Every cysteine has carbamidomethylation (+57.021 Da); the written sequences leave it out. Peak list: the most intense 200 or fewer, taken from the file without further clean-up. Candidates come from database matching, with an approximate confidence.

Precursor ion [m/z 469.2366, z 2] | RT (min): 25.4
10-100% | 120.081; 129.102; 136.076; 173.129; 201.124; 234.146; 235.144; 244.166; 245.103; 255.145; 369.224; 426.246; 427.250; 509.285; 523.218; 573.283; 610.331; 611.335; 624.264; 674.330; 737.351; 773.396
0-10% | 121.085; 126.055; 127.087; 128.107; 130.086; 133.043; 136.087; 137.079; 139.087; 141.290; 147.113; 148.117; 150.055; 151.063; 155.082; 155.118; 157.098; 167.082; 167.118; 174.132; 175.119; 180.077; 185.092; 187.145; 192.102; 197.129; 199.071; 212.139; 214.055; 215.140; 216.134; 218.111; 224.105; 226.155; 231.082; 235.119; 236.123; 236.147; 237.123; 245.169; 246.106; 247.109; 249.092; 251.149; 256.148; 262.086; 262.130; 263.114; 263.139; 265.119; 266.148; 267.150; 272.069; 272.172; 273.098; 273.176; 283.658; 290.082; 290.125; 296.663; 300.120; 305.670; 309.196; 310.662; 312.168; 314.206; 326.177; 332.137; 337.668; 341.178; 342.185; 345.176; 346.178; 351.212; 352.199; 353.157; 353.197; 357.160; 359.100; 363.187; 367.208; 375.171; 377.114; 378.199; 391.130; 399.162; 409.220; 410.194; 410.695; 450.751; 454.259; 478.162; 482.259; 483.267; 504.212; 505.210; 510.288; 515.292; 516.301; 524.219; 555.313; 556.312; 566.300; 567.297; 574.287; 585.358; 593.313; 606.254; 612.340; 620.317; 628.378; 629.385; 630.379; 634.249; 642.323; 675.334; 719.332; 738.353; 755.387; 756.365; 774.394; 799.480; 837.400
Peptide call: TVLTCESK (prob. 0.99)
Monoisotopic mass: 936.4586 Da
Explained intensity: 28%
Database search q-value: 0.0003
Species: Treponema denticola
Observed mass: 936.459 Da
Order not shown by the fragments: T1-V2
Marked peaks:
mz,ion
147.113,y1
234.146,y2
363.187,y3
523.218,y4
624.264,y5
737.351,y6
201.124,b2
314.206,b3
129.102,y1-18
130.086,y1-17
216.134,y2-18
345.176,y3-18
505.210,y4-18
606.254,y5-18
719.332,y6-18
410.194,y7-17^2
173.129,a2
357.160,int(LTC-18)
359.100,int(CES-18)
375.171,int(LTC)
377.114,int(CES)
391.130,int(TCE)
478.162,int(TCES)
504.212,int(LTCE)
133.043,imm C(cam)
148.117,y1+i
174.132,a2+i
346.178,y3-18+i
410.695,y7-17^2+i
524.219,y4+i
738.353,y6+i

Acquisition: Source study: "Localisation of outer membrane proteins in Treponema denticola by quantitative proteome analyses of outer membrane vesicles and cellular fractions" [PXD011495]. The sample derives from Treponema denticola ATCC 35405. The sample: strain: ATCC 35405. The digest was prepared with trypsin. For these measurements the instrument was Q Exactive and fragmentation was done by HCD.